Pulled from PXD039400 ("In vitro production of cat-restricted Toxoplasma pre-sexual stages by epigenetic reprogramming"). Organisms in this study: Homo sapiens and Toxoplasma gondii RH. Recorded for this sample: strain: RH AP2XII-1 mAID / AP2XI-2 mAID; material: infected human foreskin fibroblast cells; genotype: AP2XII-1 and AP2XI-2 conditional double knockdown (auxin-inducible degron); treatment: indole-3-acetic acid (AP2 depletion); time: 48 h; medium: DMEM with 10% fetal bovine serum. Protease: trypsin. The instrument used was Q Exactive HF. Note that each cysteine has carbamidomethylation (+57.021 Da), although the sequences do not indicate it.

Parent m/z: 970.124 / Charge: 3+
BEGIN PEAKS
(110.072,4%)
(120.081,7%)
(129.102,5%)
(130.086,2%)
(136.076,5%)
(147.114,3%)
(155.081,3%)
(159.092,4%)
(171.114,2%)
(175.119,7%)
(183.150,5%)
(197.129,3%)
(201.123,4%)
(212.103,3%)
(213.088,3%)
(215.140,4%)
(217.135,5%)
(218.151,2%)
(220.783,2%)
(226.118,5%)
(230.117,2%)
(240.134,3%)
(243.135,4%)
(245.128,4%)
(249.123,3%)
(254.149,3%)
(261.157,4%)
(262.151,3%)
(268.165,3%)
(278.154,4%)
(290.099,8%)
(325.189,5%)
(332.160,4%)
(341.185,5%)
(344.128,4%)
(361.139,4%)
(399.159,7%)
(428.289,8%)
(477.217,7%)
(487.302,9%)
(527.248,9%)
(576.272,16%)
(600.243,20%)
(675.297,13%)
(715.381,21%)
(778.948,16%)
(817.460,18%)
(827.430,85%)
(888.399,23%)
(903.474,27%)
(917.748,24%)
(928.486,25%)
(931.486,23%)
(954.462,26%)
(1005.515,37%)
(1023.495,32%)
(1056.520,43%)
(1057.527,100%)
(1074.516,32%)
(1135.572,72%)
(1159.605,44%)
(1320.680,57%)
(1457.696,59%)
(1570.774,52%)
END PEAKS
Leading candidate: SSDAWALSM(+15.99)EMLLHYTQTPGGSPASVR
P(correct): 0.45
Close rivals: SSDAWALSMEM(+15.99)LLHYTQTPGGSPASVR 0.40
Too few site-determining ions to place the modification firmly.
From protein: Transportin-3 (TGRH88_012620, A0A7J6KBI2)
Measured neutral mass: 2907.350 Da
Ion assignments, assuming the first: 110.072 (H immonium), 136.076 (Y immonium), 159.092 (W immonium), 175.119 (y1), 212.103 (int(PGG)), 290.099 (b3), 361.139 (b4), 600.243 (b6-H2O), 827.430 (y9), 928.486 (y10), 1320.680 (y13), 1457.696 (y14), 1570.774 (y15)